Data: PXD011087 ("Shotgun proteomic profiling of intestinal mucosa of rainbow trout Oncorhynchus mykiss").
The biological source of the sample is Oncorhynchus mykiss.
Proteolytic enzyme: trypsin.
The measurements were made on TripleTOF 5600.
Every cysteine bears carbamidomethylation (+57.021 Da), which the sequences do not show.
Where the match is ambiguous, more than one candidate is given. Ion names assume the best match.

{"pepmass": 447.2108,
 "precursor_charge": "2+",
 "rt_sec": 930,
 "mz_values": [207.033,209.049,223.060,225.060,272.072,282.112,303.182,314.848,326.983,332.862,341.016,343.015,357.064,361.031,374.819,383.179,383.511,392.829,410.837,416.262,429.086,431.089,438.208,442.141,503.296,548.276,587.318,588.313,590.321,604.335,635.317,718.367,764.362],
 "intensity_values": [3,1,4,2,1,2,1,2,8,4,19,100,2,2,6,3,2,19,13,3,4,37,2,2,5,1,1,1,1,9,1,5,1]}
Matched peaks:
303.182	y2
416.262	y3
503.296	y4
604.335	y5
764.362	y6
587.318	y5-NH3
272.072	b2-H2O
438.208	p-H2O++
Possible identities:
* ECTSLQR, 90%
Precursor error: -0.2 ppm; Share of listed intensity explained: 9%; Cleavages seen: 5 of 6; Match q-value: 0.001; Residues whose order the peaks leave open: Q6-R7